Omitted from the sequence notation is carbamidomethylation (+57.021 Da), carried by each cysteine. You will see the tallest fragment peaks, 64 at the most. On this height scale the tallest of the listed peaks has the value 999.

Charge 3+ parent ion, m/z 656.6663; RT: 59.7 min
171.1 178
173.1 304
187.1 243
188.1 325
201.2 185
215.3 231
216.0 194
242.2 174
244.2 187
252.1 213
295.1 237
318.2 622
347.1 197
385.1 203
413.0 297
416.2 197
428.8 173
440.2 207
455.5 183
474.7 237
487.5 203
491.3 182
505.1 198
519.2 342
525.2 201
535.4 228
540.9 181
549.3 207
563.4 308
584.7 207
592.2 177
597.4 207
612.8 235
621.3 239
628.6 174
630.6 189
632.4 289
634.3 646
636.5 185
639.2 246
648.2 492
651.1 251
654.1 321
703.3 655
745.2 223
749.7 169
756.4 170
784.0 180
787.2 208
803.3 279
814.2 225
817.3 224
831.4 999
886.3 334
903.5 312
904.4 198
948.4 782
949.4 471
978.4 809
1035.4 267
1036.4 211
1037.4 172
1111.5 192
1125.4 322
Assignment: no confident match

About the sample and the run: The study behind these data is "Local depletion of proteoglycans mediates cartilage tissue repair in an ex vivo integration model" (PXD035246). Derived from Sus scrofa domesticus. Explants homogenized in Tris with inhibitors, reduced with DTT, alkylated with iodoacetamide, GuHCl resuspension, trypsin digestion, C18 SPE; nanoLC on 50 cm EASY-Spray C18, 60 min gradient, Orbitrap Fusion Lumos DDA with CID ion-trap MS2. Recorded for this sample: material: articular cartilage explant; medium: SILAC DMEM with 10% dialyzed FBS, heavy arginine and lysine. Enzymatic digestion was performed using trypsin. How were the spectra acquired? On Orbitrap Fusion Lumos, using HCD. Expect fragment mass errors of up to 0.5 m/z.